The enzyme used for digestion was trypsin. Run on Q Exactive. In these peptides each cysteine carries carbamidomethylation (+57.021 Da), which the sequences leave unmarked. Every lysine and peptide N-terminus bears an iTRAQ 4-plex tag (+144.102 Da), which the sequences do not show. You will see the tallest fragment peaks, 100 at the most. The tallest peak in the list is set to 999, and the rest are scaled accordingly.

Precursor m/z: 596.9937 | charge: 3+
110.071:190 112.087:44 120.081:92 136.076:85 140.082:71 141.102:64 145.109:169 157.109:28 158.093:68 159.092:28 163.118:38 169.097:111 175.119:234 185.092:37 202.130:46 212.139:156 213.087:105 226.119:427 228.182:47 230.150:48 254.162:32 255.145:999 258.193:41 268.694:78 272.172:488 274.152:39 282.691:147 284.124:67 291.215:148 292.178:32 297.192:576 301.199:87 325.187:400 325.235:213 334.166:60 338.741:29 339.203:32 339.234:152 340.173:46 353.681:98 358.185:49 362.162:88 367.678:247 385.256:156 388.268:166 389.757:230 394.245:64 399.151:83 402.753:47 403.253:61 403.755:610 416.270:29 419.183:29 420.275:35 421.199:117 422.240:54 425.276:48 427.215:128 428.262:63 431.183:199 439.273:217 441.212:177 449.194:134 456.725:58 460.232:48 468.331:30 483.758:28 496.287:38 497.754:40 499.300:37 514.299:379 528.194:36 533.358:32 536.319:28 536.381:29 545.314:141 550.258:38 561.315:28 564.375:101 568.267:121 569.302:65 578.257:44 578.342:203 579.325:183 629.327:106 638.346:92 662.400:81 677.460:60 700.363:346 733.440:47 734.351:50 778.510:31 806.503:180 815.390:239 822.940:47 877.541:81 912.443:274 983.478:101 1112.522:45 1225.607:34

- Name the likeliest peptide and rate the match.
  FKLEAPDADELPR, confident

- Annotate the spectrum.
  175.12 y1 | 272.17 y2 | 385.26 y3 | 514.30 y4 | 629.33 y5 | 700.36 y6 | 815.39 y7 | 912.44 y8 | 456.73 y8++ | 983.48 y9 | 1112.52 y10 | 1225.61 y11 | 292.18 b1 | 564.38 b2 | 282.69 b2++ | 677.46 b3 | 339.23 b3++ | 806.50 b4 | 403.76 b4++ | 877.54 b5 | 439.27 b5++ | 545.31 b7++ | 638.35 b9++ | 157.11 y1-H2O | 158.09 y1-NH3 | 254.16 y2-H2O | 255.15 y2-NH3 | 496.29 y4-H2O | 536.38 a2 | 778.51 a4 | 141.10 internal AP-CO | 169.10 internal AP | 185.09 internal PD-CO | 213.09 internal PD | 284.12 internal APD | 399.15 internal PDAD | 528.19 internal PDADE | 112.09 immonium R-NH3 | 120.08 immonium F | 145.11 tag ion